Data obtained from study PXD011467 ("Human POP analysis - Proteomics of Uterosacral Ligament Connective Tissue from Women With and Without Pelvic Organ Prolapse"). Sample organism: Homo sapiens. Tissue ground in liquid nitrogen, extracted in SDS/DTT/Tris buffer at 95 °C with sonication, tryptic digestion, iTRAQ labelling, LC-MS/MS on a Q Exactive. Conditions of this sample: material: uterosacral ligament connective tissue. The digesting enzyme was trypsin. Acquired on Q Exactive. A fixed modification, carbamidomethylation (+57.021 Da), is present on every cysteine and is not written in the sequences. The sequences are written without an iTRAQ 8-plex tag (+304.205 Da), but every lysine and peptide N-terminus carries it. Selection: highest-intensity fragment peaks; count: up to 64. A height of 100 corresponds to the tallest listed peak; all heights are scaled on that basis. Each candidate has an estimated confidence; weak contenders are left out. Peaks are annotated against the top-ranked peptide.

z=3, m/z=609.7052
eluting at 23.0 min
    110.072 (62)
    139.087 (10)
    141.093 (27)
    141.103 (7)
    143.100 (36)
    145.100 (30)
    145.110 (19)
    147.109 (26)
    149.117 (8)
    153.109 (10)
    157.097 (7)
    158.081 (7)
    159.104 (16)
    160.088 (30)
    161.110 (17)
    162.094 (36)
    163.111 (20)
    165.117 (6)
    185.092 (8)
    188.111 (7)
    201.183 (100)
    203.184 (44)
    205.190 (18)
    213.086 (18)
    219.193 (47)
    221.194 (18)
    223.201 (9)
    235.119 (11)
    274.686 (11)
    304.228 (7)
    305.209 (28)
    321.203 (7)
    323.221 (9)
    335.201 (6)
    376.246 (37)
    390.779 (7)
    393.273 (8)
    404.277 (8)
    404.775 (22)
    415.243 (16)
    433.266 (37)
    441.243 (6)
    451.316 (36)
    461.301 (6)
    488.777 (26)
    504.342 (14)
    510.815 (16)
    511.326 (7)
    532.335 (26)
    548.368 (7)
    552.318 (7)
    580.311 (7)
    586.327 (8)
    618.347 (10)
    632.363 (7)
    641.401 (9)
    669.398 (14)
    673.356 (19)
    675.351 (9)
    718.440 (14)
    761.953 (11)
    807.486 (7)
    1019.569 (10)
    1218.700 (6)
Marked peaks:
451.316 y1 +K
807.486 y4 +ENI
1019.569 y6 +DP
404.775 b2(2+) +KA
510.815 b4(2+) +DP
632.363 b6(2+) +EN
305.209 cleaved tag
Putative IDs:
1. KADPENIK - probable
PTMs: only the fixed ones
Molecular formula: C60[13C]21H139N20[15N]3O23
Intensity explained: 11%
Protein match: Telomere-associated protein RIF1 (RIF1, Q5UIP0)
Position in protein: 1505-1512
Observed mass: 1826.094 Da